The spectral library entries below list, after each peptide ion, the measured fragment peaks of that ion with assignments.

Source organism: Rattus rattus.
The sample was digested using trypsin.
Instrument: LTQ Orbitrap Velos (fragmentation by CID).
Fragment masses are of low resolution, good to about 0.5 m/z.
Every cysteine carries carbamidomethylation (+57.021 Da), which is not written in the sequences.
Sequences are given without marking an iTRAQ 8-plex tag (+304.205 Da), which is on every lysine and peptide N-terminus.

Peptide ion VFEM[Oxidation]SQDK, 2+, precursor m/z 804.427
305.26 [0.02] | 376.38 [0.02] "a_1" | 404.39 [0.12] "b_1" | 405.37 [0.01] "b_1 M+1" | 450.43 [0.01] | 451.39 [0.15] "y_1" | 452.40 [0.01] "y_1 M+1" | 534.36 [0.02] |
551.30 [0.05] "b_2" | 554.61 [0.02] | 566.40 [0.02] | 590.39 [0.03] | 680.50 [0.06] "b_3" | 681.50 [0.01] "b_3 M+1" | 688.43 [0.01] | 691.50 [0.01] |
719.78 [0.02] | 763.72 [0.07] | 764.58 [0.01] | 772.66 [1.00] | 773.53 [0.01] | 776.70 [0.02] | 781.54 [0.01] | 827.55 [0.01] |
864.56 [0.03] | 889.68 [0.01] | 928.59 [0.02] "y_5" | 993.60 [0.02] | 1021.35 [0.02] | 1042.61 [0.01] "b_6" | 1057.58 [0.02] | 1058.63 [0.01] |
1093.63 [0.08] | 1094.63 [0.04] | 1139.75 [0.02] | 1140.63 [0.07] "b_7-17" | 1141.67 [0.04] "b_7-17 M+1" | 1156.58 [0.01] | 1157.59 [0.11] "b_7" | 1158.59 [0.06] "b_7 M+1" |
1174.60 [0.02] | 1175.62 [0.02] | 1204.65 [0.09] "y_7" | 1205.70 [0.04] "y_7 M+1" | 1221.70 [0.01] | 1222.73 [0.01] | 1238.66 [0.01] | 1239.67 [0.12] |
1240.68 [0.07] | 1285.67 [0.02] | 1286.63 [0.01] | 1302.75 [0.01] | 1303.68 [0.13] | 1304.67 [0.08] | 1325.69 [0.04] | 1326.77 [0.01] |
1385.68 [0.01] | 1387.66 [0.02] | 1388.71 [0.02] | 1389.68 [0.06] | 1390.65 [0.03] | 1461.79 [0.01] | 1463.74 [0.01] | 1464.76 [0.01]
Match confidence: 99%

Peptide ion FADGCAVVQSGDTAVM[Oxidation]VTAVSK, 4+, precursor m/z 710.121
418.44 [0.14] | 451.46 [0.55] "y_1" | 452.42 [0.16] "y_1 M+1" | 463.95 [0.16] | 499.28 [0.07] | 513.29 [0.42] | 514.03 [0.17] | 537.58 [0.11] |
538.40 [1.00] "y_2" | 539.39 [0.21] "y_2 M+1" | 562.77 [0.32] | 563.47 [0.19] | 580.00 [0.10] | 626.71 [0.08] "b_9^2" | 637.33 [0.55] "y_3" | 638.37 [0.28] |
661.51 [0.17] | 670.23 [0.66] | 671.04 [0.50] | 675.16 [0.09] | 677.23 [0.07] "b_4-18" | 722.24 [0.15] | 722.85 [0.24] | 727.95 [0.10] |
728.60 [0.57] | 734.50 [0.10] | 749.96 [0.57] "y_12^2" | 750.96 [0.09] | 761.43 [0.10] | 767.18 [0.09] | 767.84 [0.16] | 784.51 [0.07] "y_13-18^2" |
790.89 [0.14] | 793.49 [0.59] "y_13^2" | 794.45 [0.13] | 796.38 [0.15] | 797.08 [0.11] | 806.62 [0.16] | 807.41 [0.11] | 809.17 [0.17] |
833.13 [0.08] | 833.92 [0.15] | 848.42 [0.07] "y_14-18^2" | 857.16 [0.51] "y_14^2" | 857.76 [0.28] | 858.37 [0.16] | 873.80 [0.06] | 906.91 [0.60] "y_15^2" |
908.01 [0.22] | 926.18 [0.42] "b_6" | 927.17 [0.16] "b_6 M+1" | 956.33 [0.12] | 961.16 [0.08] | 973.35 [0.07] | 1014.77 [0.08] | 1025.11 [0.53] |
1026.12 [0.29] | 1027.14 [0.09] | 1048.01 [0.11] | 1056.32 [0.07] | 1091.71 [0.11] | 1092.74 [0.11] | 1124.22 [0.10] | 1125.02 [0.13]
Match confidence: 99%

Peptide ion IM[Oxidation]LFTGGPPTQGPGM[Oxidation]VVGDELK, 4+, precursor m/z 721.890
302.23 [0.08] | 413.42 [0.10] | 418.35 [0.15] "b_1" | 451.36 [1.00] "y_1" | 452.35 [0.14] "y_1 M+1" | 454.98 [0.09] | 463.91 [0.24] | 483.16 [0.23] |
483.97 [0.11] | 490.87 [0.09] | 511.86 [0.08] | 520.71 [0.24] | 521.37 [0.13] | 564.42 [0.50] "y_2" | 565.38 [0.38] | 596.27 [0.08] |
602.29 [0.19] | 615.94 [0.22] | 629.24 [0.09] | 635.17 [0.17] | 641.49 [0.19] | 650.57 [0.10] | 668.16 [0.10] | 678.47 [0.38] "b_3" |
679.55 [0.16] "b_3 M+1" | 683.10 [0.12] "y_10^2" | 687.47 [0.09] | 693.50 [0.11] "y_3" | 752.21 [0.14] | 761.15 [0.12] "b_12^2" | 808.56 [0.19] "y_4" | 825.59 [0.32] "b_4" |
826.58 [0.14] "b_4 M+1" | 858.48 [0.09] | 865.56 [0.77] "y_5" | 866.56 [0.22] "y_5 M+1" | 874.76 [0.24] "y_14^2" | 881.52 [0.14] | 882.56 [0.09] | 883.57 [0.11] |
889.94 [0.13] | 902.75 [0.11] | 911.70 [0.09] "b_15^2" | 923.30 [0.95] "y_15^2" | 924.14 [0.25] | 926.58 [0.20] "b_5" | 951.80 [0.43] "y_16^2" | 952.66 [0.21] |
961.30 [0.15] "b_16^2" | 964.64 [0.20] "y_6" | 965.59 [0.11] | 980.32 [0.72] "y_17^2" | 981.28 [0.23] | 983.64 [0.16] "b_6" | 1011.18 [0.13] | 1022.67 [0.08] "b_7-18" |
1030.92 [0.38] "y_18^2" | 1031.64 [0.15] | 1039.66 [0.08] | 1040.61 [0.69] "b_7" | 1041.60 [0.31] "b_7 M+1" | 1042.62 [0.11] | 1152.35 [0.09] | 1161.37 [0.09] "b_20^2"
Match confidence: 99%

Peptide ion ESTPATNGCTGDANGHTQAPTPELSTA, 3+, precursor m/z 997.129
510.28 [0.02] | 538.19 [0.05] | 581.37 [0.04] | 617.42 [0.19] "y_6" | 618.31 [0.05] "y_6 M+1" | 622.39 [0.03] "b_3" | 779.49 [0.03] | 790.62 [0.04] "b_5" |
797.39 [0.04] | 815.47 [0.27] "y_8" | 816.50 [0.09] "y_8 M+1" | 818.07 [0.02] | 849.56 [0.02] | 861.39 [0.03] | 867.20 [0.03] | 886.49 [0.19] "y_9" |
887.53 [0.05] "y_9 M+1" | 893.27 [0.03] | 898.92 [0.07] | 905.04 [0.09] | 927.90 [0.07] | 932.64 [0.04] | 933.85 [0.03] | 936.97 [0.05] |
938.16 [0.05] | 941.16 [0.04] | 943.40 [0.06] | 944.34 [0.03] | 946.68 [0.03] | 947.70 [0.17] | 949.57 [0.03] | 952.18 [0.03] |
961.57 [0.08] | 962.32 [0.03] | 964.20 [0.16] "y_19^2" | 965.23 [0.06] | 966.25 [0.02] | 967.61 [0.05] | 970.40 [0.02] | 1005.54 [0.03] "b_7" |
1043.36 [0.03] | 1044.10 [0.03] | 1052.72 [0.41] "b_18^2" | 1053.54 [0.06] | 1079.26 [0.09] "b_19-18^2" | 1079.96 [0.04] | 1080.59 [0.03] | 1088.20 [1.00] "b_19^2" |
1089.08 [0.14] | 1136.71 [0.04] | 1169.63 [0.04] | 1178.27 [0.20] "b_21-18^2" | 1179.27 [0.05] | 1187.26 [0.87] "b_21^2" | 1187.98 [0.09] | 1194.17 [0.03] |
1222.67 [0.05] "b_9" | 1291.22 [0.03] | 1292.20 [0.02] | 1300.33 [0.31] "b_23^2" | 1301.11 [0.03] | 1356.83 [0.20] "b_24^2" | 1357.70 [0.04] | 1400.62 [0.03]
Match confidence: 99%